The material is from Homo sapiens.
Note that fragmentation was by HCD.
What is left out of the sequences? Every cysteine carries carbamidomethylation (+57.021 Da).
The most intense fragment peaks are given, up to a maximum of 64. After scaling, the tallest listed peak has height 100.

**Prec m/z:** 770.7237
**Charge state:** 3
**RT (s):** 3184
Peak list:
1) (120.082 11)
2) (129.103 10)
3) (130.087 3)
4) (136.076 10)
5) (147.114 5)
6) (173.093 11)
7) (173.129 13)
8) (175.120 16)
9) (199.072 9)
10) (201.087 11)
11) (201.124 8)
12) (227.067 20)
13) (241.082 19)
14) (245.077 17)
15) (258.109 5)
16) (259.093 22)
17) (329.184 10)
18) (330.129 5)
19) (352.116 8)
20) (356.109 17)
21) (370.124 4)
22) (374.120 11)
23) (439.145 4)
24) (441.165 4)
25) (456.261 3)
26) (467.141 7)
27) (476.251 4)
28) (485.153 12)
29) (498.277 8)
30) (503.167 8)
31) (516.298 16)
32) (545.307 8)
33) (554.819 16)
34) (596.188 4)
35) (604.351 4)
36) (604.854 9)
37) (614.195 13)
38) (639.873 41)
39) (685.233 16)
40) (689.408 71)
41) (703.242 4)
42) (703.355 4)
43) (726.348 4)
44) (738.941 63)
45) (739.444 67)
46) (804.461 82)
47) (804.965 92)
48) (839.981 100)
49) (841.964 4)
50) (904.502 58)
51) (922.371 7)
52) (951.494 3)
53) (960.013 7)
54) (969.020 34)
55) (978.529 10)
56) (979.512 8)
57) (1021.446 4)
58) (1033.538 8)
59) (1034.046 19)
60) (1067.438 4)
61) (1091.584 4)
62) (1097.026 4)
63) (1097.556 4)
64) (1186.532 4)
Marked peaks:
- y1 +R, 175.12
- y4 +PML, 516.30
- y8 2+, 498.28
- y9 2+ +I, 554.82
- y10 2+ +V, 604.35
- y11 2+ +A, 639.87
- y12 2+ +V, 689.41
- y13 2+ +V, 738.94
- y14 2+ +M, 804.46
- y15 2+ +A, 839.98
- y16 2+ +E, 904.50
- y17 2+ +E, 969.02
- y18 2+ +E, 1033.54
- b2 +ED, 245.08
- b3 +E, 374.12
- b4 +E, 503.17
- b6 +EA, 703.24
- y8-NH3, 978.53
- y17-H2O 2+, 960.01
- b2-H2O, 227.07
- b3-H2O, 356.11
- b4-H2O, 485.15
- b5-H2O, 614.20
- b6-H2O, 685.23
- internal EA-CO, 173.09
- internal EA, 201.09
- internal EE-H2O, 241.08
- internal EE, 259.09
- internal EEA, 330.13
- y13 2+ isotope, 739.44
- y14 2+ isotope, 804.97
- y18 2+ isotope, 1034.05
Best candidate: EDEEEAMVVAVIPRPEPMLR
Estimated confidence: 0.99
Alternatives: none in contention
Modifications: none; Elemental formula: C99H164N26O33S2; Monoisotopic mass: 2309.1396 Da; Mass error: +4.2 ppm; Share of listed intensity explained: 83%; Bonds covered: 13 of 19; From protein: Spindlin interactor and repressor of chromatin-binding protein (SPINDOC, Q9BUA3); Residues: 23-42; Observed mass: 2309.149 Da; Order not fixed by the main ion series: E1-D2, P13-E16, P17-L19